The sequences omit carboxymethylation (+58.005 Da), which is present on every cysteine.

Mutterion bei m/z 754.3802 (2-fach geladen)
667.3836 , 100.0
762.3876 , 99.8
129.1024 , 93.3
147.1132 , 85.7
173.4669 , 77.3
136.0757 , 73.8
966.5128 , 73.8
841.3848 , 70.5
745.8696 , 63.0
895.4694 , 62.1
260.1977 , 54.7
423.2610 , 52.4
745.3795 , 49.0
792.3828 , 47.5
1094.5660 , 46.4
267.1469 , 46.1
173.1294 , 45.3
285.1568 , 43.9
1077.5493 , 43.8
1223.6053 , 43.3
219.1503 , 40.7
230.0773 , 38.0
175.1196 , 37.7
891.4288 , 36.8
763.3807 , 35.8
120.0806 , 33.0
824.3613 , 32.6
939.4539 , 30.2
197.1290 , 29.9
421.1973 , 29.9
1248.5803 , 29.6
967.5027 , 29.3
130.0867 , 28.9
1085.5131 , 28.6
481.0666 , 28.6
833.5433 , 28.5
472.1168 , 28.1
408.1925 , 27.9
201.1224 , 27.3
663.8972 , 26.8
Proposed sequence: (fo)-KQEQANNPFYIK
Probability: 0.35
Observed mass: 1506.746 Da
Annotated peaks:
120.08,immonium F
129.10,a1
130.09,y1-NH3
136.08,immonium Y
147.11,y1
260.20,y2
267.15,b2-H2O
285.16,b2
408.19,internal PFY
421.20,b7(2+)
423.26,y3
667.38,y5
745.38,parent-H2O(2+)
745.87,parent-NH3(2+)
824.36,b7-NH3
841.38,b7
895.47,y7
966.51,y8
1077.55,y9-NH3
1085.51,b9
1094.57,y9
1223.61,y10
1248.58,b10

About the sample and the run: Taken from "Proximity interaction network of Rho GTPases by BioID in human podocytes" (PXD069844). Origin (species): Homo sapiens. Conditions of this sample: material: immortalized podocytes, streptavidin pulldown; treatment: BioID bait Cdc42; genotype: wild type. Protease: trypsin. What were the spectra measured on? Orbitrap Fusion.